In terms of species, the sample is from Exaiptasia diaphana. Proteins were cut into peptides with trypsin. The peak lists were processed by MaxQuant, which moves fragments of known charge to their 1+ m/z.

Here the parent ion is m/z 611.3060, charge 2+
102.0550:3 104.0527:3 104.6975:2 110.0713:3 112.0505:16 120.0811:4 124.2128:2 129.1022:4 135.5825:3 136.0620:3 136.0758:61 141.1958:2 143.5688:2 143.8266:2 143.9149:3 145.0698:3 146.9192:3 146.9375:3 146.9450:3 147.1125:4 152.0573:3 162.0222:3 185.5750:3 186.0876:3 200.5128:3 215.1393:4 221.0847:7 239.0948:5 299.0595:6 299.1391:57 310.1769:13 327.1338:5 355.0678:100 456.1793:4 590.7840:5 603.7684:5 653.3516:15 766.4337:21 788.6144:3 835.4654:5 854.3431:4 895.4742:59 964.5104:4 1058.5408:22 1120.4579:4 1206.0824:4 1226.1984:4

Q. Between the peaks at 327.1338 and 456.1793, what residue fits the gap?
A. They sit 129.0455 apart, and that matches glutamate (E) (residue mass 129.0426).

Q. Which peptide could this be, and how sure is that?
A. YYEIETLYK (99%)

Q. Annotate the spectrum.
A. {"imm(E)": 102.0550, "y1-H2O+": 129.1022, "imm(Y)": 136.0758, "y1+": 147.1125, "int TL": 215.1393, "a2+": 299.1391, "y2+": 310.1769, "b2+": 327.1338, "b3+": 456.1793, "y5+": 653.3516, "y6+": 766.4337, "y7+": 895.4742, "y8+": 1058.5408}

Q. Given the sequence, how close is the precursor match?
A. Theoretical m/z = 611.3055, thus error = +0.8 ppm.

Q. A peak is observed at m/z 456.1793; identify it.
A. Peak at m/z 456.1793, assigned b3+: the first 3 residues (YYE), charge 1+.

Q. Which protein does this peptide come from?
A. Uncharacterized protein (A0A913WWE5), residues 1227 to 1235.

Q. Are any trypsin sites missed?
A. No missed cleavages.